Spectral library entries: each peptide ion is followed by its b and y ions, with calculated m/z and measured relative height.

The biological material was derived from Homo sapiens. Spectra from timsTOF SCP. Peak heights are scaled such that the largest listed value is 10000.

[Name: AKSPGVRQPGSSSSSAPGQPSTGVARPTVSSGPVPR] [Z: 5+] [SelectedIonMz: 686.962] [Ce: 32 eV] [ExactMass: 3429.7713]
#Peak m/z | height | annotation
263.161 | 9424 | y5++
384.224 | 2759 | b4
540.314 | 2529 | b6
576.810 | 5171 | b12++
612.346 | 6611 | y6
663.842 | 7471 | b14++
690.391 | 6323 | y14++
699.378 | 3794 | y7
740.915 | 6841 | y15++
742.876 | 5630 | b16++
784.431 | 4656 | y16++
819.913 | 5688 | b18++
824.474 | 6323 | b8
832.958 | 4597 | y17++
883.943 | 10000 | b19++
896.987 | 2988 | y18++

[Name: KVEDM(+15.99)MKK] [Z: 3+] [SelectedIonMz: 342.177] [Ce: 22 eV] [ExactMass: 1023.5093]
#Peak m/z | height | annotation
277.145 | 7290 | y4++
399.180 | 7153 | y6++
406.248 | 7222 | y3
448.714 | 10000 | y7++
472.240 | 9238 | b4
553.284 | 6807 | y4
668.311 | 6807 | y5
797.353 | 3750 | y6

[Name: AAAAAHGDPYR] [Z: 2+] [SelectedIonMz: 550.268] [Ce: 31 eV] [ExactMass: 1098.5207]
#Peak m/z | height | annotation
338.182 | 4871 | y2
356.193 | 4512 | b5
435.235 | 10000 | y3
493.252 | 6357 | b6
550.262 | 5898 | y4
550.273 | 5488 | b7
815.379 | 2563 | y7
886.417 | 5386 | y8
957.454 | 6924 | y9

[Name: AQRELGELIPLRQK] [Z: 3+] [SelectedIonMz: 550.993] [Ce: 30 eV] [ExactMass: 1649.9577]
#Peak m/z | height | annotation
321.208 | 2598 | y5++
392.701 | 1404 | b7++
431.272 | 1581 | y3
434.292 | 1774 | y7++
449.243 | 1919 | b8++
485.247 | 1000 | b4
498.814 | 2500 | y8++
505.785 | 1710 | b9++
527.324 | 1500 | y9++
544.357 | 823 | y4
598.331 | 1145 | b5
641.409 | 10000 | y5
648.388 | 1306 | y11++
655.352 | 839 | b6
754.493 | 1355 | y6
784.395 | 3049 | b7
790.468 | 758 | y13++
897.479 | 2612 | b8
1010.563 | 742 | b9

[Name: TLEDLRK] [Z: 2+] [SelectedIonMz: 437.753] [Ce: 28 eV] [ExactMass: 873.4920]
#Peak m/z | height | annotation
416.298 | 3633 | y3
531.325 | 8335 | y4
660.367 | 10000 | y5
728.394 | 3503 | b6
773.452 | 4272 | y6

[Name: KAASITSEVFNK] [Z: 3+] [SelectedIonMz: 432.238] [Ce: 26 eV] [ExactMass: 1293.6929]
#Peak m/z | height | annotation
236.150 | 10000 | b5++
261.156 | 5376 | y2
408.224 | 6235 | y3
471.293 | 6182 | b5
507.293 | 2634 | y4
636.335 | 4839 | y5
723.367 | 4355 | y6
887.483 | 2849 | b9

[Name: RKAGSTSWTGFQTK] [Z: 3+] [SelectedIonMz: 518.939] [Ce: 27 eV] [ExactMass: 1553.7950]
#Peak m/z | height | annotation
248.160 | 3896 | y2
301.174 | 3896 | b6++
341.182 | 2546 | y6++
344.690 | 3281 | b7++
356.240 | 2822 | b3
376.219 | 3406 | y3
413.262 | 2761 | b4
437.730 | 2822 | b8++
500.294 | 2454 | b5
516.765 | 3835 | b10++
523.287 | 2454 | y4
580.309 | 10000 | y5
590.299 | 2791 | b11++
601.342 | 1074 | b6
654.328 | 1902 | b12++
681.357 | 7578 | y6
688.374 | 5674 | b7
867.436 | 2976 | y7
874.453 | 1411 | b8
954.468 | 2056 | y8

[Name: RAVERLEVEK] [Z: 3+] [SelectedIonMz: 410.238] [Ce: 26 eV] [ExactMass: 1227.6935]
#Peak m/z | height | annotation
276.155 | 1447 | y2
306.682 | 3755 | b5++
327.214 | 1724 | b3
363.224 | 1277 | b6++
375.224 | 1477 | y3
387.229 | 1384 | y6++
427.746 | 9321 | b7++
451.751 | 2015 | y7++
456.257 | 3293 | b4
477.280 | 7031 | b8++
501.285 | 1815 | y8++
504.266 | 1169 | y4
536.803 | 2015 | y9++
541.801 | 10000 | b9++
612.358 | 1246 | b5
617.350 | 1261 | y5
773.452 | 461 | y6
854.484 | 969 | b7
953.553 | 1108 | b8

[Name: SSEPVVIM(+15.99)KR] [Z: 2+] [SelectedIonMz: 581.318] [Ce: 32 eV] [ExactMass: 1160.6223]
#Peak m/z | height | annotation
401.167 | 5835 | b4
450.249 | 6167 | y3
500.235 | 8750 | b5
563.333 | 8418 | y4
662.402 | 6831 | y5
712.388 | 9331 | b7
761.470 | 3833 | y6
858.523 | 10000 | y7
987.566 | 3999 | y8

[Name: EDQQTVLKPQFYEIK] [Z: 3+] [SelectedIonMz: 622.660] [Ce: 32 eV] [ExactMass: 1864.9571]
#Peak m/z | height | annotation
260.197 | 4680 | y2
389.239 | 5586 | y3
462.745 | 5957 | y7++
501.194 | 7393 | b4
526.792 | 8936 | y8++
552.303 | 2074 | y4
583.334 | 9683 | y9++
602.242 | 6226 | b5
632.869 | 7925 | y10++
683.392 | 6489 | y11++
699.371 | 2554 | y5
747.422 | 5693 | y12++
814.394 | 2394 | b7
924.483 | 10000 | y7
1052.578 | 1862 | y8

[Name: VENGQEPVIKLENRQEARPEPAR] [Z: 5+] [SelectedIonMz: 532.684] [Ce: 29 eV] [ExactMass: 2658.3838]
#Peak m/z | height | annotation
398.725 | 10000 | y7++
463.246 | 5078 | y8++
527.275 | 8672 | y9++
569.304 | 5938 | y5
657.284 | 4062 | b6
783.411 | 6016 | y13++
1450.754 | 703 | b13

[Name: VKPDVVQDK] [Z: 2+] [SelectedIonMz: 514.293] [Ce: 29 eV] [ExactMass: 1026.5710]
#Peak m/z | height | annotation
390.198 | 2979 | y3
440.250 | 8765 | b4
489.267 | 4382 | y4
588.335 | 3933 | y5
703.362 | 6519 | y6
800.415 | 10000 | y7

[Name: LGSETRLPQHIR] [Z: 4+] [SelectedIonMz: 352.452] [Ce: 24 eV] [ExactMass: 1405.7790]
#Peak m/z | height | annotation
425.262 | 7363 | y3
460.283 | 8999 | y7++
510.807 | 9639 | y8++
553.320 | 4456 | y4
575.328 | 10000 | y9++
644.336 | 7817 | b6
650.373 | 7002 | y5